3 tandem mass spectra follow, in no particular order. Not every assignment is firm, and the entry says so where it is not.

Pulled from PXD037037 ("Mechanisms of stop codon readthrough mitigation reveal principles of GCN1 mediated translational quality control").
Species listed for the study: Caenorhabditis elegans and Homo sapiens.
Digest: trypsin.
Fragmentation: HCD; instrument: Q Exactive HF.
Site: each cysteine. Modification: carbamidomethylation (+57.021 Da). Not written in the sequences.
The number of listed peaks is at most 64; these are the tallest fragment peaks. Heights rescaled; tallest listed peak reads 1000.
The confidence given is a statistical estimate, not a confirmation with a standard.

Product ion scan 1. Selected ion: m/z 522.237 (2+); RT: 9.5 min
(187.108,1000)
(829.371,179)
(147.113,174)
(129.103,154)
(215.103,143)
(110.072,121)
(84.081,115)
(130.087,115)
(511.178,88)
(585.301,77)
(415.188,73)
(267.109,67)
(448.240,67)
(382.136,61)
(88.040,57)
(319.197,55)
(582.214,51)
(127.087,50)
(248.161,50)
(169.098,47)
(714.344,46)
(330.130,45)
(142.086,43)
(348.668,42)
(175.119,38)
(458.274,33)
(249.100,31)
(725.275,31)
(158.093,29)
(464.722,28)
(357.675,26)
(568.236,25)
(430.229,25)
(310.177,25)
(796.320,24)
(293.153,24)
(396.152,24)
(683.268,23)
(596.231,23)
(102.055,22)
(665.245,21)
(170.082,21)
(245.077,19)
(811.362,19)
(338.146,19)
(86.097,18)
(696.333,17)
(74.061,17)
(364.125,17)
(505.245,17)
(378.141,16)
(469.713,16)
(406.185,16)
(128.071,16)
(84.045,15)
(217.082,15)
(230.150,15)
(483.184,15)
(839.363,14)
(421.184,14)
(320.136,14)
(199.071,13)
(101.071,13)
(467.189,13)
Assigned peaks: 147.113 y1 +K; 248.161 y2 +T; 319.197 y3 +A; 448.240 y4 +E; 585.301 y5 +H; 293.153 y5++; 714.344 y6 +Q[Deamidated]; 357.675 y6++; 829.371 y7 +D; 415.188 y7++; 464.722 y8++ +V; 215.103 b2 +DV; 330.130 b3 +D; 596.231 b5 +Q[Deamidated]H; 725.275 b6 +E; 129.103 y1-H2O; 130.087 y1-NH3; 230.150 y2-H2O; 430.229 y4-H2O; 696.333 y6-H2O; 348.668 y6-H2O++; 811.362 y7-H2O; 406.185 y7-H2O++; 88.040 a1; 187.108 a2; 568.236 a5; 217.082 int DQ[Deamidated]-CO; 245.077 int DQ[Deamidated]; 267.109 int Q[Deamidated]H; 320.136 int HEA-H2O; 338.146 int HEA; 378.141 int Q[Deamidated]HE-H2O; 382.136 int DQ[Deamidated]H; 396.152 int Q[Deamidated]HE; 467.189 int Q[Deamidated]HEA; 511.178 int DQ[Deamidated]HE; 74.061 imm. T; 84.045 imm. E-H2O; 84.081 imm. K-NH3; 102.055 imm. E; 110.072 imm. H
Match: DVDQ[Deamidated]HEATK (secure, 99%)
Modified residues: deamidation on Q4
Monoisotopic mass: 1042.4567 Da
Matched intensity: 84%
Backbone bonds with an ion: 8 of 8

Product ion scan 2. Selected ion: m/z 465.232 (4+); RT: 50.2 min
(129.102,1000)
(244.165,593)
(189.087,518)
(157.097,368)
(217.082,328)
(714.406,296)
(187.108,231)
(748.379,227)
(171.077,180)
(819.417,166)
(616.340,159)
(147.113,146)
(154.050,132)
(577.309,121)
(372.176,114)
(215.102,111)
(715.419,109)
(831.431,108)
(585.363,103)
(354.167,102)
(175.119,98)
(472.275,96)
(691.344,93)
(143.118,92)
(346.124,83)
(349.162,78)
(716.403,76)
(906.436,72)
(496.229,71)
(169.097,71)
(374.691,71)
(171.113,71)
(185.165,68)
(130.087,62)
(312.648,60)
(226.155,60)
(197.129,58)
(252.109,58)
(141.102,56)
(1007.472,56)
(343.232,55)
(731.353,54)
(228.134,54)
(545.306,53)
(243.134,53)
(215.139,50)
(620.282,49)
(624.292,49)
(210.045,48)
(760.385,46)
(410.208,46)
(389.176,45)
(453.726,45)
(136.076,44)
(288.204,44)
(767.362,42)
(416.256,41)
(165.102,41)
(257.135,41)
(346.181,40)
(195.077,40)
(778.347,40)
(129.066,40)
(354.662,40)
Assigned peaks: 147.113 y1 +K; 577.309 y4 +CLR[Deamidated]; 691.344 y5 +N; 346.181 y5++; 748.379 y6 +G; 374.691 y6++; 819.417 y7 +A; 410.208 y7++; 906.436 y8 +S; 453.726 y8++; 767.362 y13++; 157.097 b2 +GV; 228.134 b3 +A; 130.087 y1-NH3; 731.353 y6-NH3; 129.102 a2; 349.162 int PNH; 496.229 int PNHF
Match: GVAPNHFQTSAGNCLR[Deamidated]K (outside chance, 35%) or GVAPNHFQTSAGN[Deamidated]CLRK (outside chance, 25%)

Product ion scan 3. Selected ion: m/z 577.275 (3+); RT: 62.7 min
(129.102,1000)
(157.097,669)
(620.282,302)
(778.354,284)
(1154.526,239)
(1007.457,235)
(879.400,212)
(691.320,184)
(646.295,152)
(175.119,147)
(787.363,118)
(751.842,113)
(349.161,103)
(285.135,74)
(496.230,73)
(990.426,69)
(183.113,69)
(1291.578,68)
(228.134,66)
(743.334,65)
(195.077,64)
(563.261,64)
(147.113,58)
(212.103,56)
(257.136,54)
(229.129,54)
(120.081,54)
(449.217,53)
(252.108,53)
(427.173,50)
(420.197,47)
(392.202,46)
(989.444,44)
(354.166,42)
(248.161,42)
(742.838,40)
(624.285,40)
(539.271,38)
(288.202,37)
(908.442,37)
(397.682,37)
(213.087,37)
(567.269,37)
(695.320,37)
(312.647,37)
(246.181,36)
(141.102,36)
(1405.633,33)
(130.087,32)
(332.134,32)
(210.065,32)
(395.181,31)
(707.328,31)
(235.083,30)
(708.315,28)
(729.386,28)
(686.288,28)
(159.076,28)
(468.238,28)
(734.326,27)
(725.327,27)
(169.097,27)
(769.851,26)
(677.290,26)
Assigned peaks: 175.119 y1 +R; 288.202 y2 +L; 563.261 y4 +N[Deamidated]C; 620.282 y5 +G; 691.320 y6 +A; 778.354 y7 +S; 879.400 y8 +T; 1007.457 y9 +Q; 1154.526 y10 +F; 1291.578 y11 +H; 646.295 y11++; 1405.633 y12 +N; 751.842 y13++ +P; 787.363 y14++ +A; 157.097 b2 +GV; 228.134 b3 +A; 989.444 y9-H2O; 990.426 y9-NH3; 742.838 y13-H2O++; 743.334 y13-NH3++; 129.102 a2; 141.102 int AP-CO; 159.076 int SA; 169.097 int AP; 212.103 int PN; 252.108 int NH; 285.135 int HF; 349.161 int PNH; 420.197 int APNH; 496.230 int PNHF; 624.285 int PNHFQ; 120.081 imm. F
Match: GVAPNHFQTSAGN[Deamidated]CLR (probable, 90%)
Modified residues: deamidation on N13
Monoisotopic mass: 1728.8002 Da
Matched intensity: 79%
Backbone bonds with an ion: 13 of 15